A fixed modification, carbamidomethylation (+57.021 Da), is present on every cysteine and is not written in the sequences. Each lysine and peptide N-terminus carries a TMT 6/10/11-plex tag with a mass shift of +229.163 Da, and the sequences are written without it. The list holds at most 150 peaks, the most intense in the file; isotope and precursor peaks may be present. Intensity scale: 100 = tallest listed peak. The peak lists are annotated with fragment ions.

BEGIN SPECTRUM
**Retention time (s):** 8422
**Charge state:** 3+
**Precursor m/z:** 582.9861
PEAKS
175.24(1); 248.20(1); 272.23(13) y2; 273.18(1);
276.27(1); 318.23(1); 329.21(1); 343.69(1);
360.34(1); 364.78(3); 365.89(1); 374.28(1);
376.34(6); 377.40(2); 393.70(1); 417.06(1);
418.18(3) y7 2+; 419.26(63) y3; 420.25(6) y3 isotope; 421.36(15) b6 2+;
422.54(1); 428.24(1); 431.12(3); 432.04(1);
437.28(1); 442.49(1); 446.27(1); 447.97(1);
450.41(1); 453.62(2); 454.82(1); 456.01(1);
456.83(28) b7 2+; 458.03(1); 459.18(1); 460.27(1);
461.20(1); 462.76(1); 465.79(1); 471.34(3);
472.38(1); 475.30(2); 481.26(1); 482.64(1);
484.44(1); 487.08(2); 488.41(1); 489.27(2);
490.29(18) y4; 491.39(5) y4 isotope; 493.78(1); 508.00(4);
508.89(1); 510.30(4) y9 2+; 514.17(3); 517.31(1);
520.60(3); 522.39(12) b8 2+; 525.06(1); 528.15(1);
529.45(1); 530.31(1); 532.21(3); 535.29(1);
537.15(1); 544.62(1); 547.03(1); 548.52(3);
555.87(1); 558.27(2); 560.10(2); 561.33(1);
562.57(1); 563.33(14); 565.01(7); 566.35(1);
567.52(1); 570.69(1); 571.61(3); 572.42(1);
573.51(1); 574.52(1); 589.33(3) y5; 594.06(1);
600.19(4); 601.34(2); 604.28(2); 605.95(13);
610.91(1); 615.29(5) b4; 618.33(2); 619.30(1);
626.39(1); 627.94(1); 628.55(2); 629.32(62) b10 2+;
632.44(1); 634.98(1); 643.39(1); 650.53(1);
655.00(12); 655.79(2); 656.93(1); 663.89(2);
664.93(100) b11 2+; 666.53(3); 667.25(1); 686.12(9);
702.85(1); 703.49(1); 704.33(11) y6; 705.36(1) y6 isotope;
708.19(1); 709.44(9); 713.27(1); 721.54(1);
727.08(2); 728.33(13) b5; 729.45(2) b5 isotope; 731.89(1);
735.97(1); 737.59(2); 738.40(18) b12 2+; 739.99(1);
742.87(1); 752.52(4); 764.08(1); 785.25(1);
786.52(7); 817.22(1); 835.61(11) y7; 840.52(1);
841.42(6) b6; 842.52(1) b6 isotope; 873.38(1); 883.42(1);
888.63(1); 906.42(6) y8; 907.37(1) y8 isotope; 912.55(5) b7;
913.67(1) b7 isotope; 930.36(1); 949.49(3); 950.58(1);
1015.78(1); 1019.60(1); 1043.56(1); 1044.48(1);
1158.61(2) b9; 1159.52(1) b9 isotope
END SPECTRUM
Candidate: DNVGILAMDVAFPR
Match confidence: 0.99
Modified residues: only the fixed ones | Theoretical neutral mass: 1745.9337 Da | Error: +1.6 ppm | Intensity explained: 65% | Cleavages seen: 9 of 13 | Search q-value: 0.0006 | From protein: Narbonolide/10-deoxymethynolide synthase PikA1 (PAPYR_8948, A0ABQ8U9J5) | Organism: Paratrimastix pyriformis | Order not fixed by the main ion series: D1-G4, P13-R14

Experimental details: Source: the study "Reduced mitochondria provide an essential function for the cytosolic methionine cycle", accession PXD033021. Sample from Paratrimastix pyriformis. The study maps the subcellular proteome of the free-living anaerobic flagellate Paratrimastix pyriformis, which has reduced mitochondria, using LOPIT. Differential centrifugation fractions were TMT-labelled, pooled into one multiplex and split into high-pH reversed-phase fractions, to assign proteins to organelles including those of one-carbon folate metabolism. Recorded for this sample: material: cells; tmt channels: differential centrifugation subcellular fractions (LOPIT). The digestion used trypsin. The instrument was Orbitrap Fusion, and the fragmentation method was CID. Fragment m/z values are accurate only to about 0.5.